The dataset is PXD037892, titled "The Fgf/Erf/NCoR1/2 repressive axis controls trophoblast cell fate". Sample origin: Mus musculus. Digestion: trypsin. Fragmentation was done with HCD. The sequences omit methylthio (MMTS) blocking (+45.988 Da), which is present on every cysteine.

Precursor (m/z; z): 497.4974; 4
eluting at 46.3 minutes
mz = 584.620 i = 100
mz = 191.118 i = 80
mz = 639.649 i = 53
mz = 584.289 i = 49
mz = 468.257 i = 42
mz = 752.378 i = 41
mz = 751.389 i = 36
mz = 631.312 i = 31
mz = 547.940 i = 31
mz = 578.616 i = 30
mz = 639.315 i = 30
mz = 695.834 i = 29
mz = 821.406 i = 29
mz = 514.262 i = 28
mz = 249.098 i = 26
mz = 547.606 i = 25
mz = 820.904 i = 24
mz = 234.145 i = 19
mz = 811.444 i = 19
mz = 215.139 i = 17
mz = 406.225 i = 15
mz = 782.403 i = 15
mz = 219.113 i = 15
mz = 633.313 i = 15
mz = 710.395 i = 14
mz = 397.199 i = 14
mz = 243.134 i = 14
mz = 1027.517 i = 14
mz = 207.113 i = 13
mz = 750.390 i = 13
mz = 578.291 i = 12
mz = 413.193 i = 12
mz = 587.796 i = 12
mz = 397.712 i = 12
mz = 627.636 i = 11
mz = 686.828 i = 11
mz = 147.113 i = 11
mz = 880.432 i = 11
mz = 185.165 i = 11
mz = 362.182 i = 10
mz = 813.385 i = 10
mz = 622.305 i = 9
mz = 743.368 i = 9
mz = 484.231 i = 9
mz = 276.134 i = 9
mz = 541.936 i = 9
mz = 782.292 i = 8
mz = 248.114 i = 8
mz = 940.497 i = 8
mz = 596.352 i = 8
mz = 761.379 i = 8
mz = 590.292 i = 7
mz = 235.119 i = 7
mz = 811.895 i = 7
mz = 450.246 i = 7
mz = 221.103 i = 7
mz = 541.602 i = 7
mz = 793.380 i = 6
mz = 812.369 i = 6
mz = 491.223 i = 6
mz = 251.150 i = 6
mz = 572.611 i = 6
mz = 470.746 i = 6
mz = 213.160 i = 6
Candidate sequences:
#1 AFQHIESFSETNKPHSK (confidence 0.99)
Mods: none
Precursor error: +0.5 ppm
From protein: E3 ubiquitin-protein ligase TRIP12 (Trip12, G5E870)
Species: Mus musculus
Observed mass: 1985.960 Da
Order not fixed by the main ion series: P14-H15
Fragment ions:
147.113  y1
191.118  a2
215.139  internal IE-CO
219.113  b2
234.145  y2
235.119  internal PH
243.134  internal IE
251.150  internal HI
276.134  internal FQ
397.712  y7-NH3++
406.225  y7++
413.193  internal FQH
450.246  y4-H2O
468.257  y4
470.746  y8++
484.231  b4
514.262  y9++
547.606  y14+++
547.940  y14+++ 13C
587.796  y10++
590.292  y15+++
596.352  y5
622.305  y11-H2O++
631.312  y11++
639.315  y16+++
639.649  y16+++ 13C
686.828  y12-H2O++
695.834  y12++
710.395  y6
743.368  y13-H2O++
752.378  y13++
811.444  y7
811.895  y14-H2O++
813.385  b7
820.904  y14++
821.406  y14++ 13C
1027.517  y9